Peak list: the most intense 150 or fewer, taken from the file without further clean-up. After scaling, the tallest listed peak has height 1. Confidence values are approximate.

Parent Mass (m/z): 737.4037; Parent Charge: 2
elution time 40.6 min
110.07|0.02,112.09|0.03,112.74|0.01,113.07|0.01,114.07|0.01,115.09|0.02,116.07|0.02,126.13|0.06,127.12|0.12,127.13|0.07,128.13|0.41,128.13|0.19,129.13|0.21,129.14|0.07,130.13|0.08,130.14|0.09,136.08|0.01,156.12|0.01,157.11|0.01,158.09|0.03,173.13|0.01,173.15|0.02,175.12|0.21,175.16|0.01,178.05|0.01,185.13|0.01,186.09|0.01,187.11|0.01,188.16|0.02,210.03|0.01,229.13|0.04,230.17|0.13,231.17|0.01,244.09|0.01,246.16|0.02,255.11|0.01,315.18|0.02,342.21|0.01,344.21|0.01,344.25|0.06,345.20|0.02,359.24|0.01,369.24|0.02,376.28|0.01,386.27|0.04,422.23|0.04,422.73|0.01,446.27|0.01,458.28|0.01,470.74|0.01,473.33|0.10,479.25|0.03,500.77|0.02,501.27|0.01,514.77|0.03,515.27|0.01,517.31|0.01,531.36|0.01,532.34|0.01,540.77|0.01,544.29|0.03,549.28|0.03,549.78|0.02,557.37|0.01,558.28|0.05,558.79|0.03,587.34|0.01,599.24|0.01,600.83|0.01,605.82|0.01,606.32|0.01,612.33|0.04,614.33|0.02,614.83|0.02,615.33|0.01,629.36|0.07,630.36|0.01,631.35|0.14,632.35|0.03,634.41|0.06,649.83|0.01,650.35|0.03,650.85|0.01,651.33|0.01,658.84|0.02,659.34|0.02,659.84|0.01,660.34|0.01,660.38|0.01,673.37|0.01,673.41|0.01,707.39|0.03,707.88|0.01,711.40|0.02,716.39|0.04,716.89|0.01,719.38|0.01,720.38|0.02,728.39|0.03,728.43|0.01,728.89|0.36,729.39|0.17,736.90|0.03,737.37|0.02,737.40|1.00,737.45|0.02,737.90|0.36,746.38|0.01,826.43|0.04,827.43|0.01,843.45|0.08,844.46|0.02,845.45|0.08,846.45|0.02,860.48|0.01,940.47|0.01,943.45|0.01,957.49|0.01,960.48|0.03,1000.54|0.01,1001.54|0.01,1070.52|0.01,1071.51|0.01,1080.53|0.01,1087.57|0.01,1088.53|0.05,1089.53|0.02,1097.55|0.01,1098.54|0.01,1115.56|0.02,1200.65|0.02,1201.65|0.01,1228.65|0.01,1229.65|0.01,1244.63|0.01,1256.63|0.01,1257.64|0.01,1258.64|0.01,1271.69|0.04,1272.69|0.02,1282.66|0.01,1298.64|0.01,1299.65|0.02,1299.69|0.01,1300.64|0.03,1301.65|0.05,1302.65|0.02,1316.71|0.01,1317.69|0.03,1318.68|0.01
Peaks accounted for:
y1 +R 175.12
y2 +A 246.16
y3 +L 359.24
y4 +S 446.27
y5 +A 517.31
y6 +N 631.35
y7 +D 746.38
y8 +V 845.45
y9 +D 960.48
y10 +Q 1088.53
b1 +(tmt)-R 386.27
b3 +QD 629.36
b4 +V 728.43
b5 +D 843.45
b5²⁺ 422.23
b6 +N 957.49
b6²⁺ 479.25
b7²⁺ +A 514.77
b8 +S 1115.56
b8²⁺ 558.28
b9 +L 1228.65
b10 +A 1299.69
b10²⁺ 650.35
y1-H2O 157.11
y1-NH3 158.09
y2-NH3 229.13
y3-NH3 342.21
y6-NH3 614.33
y9-NH3 943.45
y10-H2O 1070.52
y10-NH3 1071.51
b3-NH3 612.33
b4-NH3 711.40
b5-NH3 826.43
b6-NH3 940.47
b6-NH3²⁺ 470.74
b8-H2O 1097.55
b8-NH3 1098.54
b8-H2O²⁺ 549.28
b9-H2O²⁺ 605.82
b10-NH3 1282.66
a8 1087.57
a9 1200.65
a10 1271.69
prec-H2O²⁺ 728.39
prec-NH3²⁺ 728.89
prec²⁺ 737.40
int. LA 185.13
int. NA 186.09
int. QD 244.09
imm. R-NH3 112.09
cleaved tag 230.17
tag reporter 126.13
tag reporter 127.12
tag reporter 127.13
tag reporter 128.13
tag reporter 128.13
tag reporter 129.13
tag reporter 129.14
tag reporter 130.13
tag reporter 130.14
cleaved tag M+1 231.17
b5²⁺ M+1 422.73
b7²⁺ M+1 515.27
b8-H2O²⁺ M+1 549.78
b8²⁺ M+1 558.79
b9-H2O²⁺ M+1 606.32
y6-NH3 M+1 615.33
b3 M+1 630.36
y6 M+1 632.35
b10²⁺ M+1 650.85
prec-NH3²⁺ M+1 729.39
prec²⁺ M+1 737.90
b5-NH3 M+1 827.43
b5 M+1 844.46
y8 M+1 846.45
y10 M+1 1089.53
a9 M+1 1201.65
b9 M+1 1229.65
a10 M+1 1272.69
Proposed peptide: (tmt)-RQDVDNASLAR
P(correct): 99%
PTMs: a TMT 6/10/11-plex tag on the N-terminus | Monoisotopic mass: 1472.7898 Da | Mass error: +2.0 ppm | Explained intensity: 81% | Bond coverage: 10 of 10 | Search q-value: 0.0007 | Source protein: Vimentin (VIM, P08670) | Taxon: Homo sapiens | Precursor neutral mass: 1472.793 Da | Termini: one end was not made by the enzyme

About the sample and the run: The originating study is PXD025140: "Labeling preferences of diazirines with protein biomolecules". The sample analysed here came from Homo sapiens. Sample details: strain: SK-N-SH; material: cells; extract: streptavidin enrichment of probe-labelled proteins, tryptic peptides; fraction: fraction 1. The sample was digested using trypsin. Run on Orbitrap Fusion, fragmented with HCD.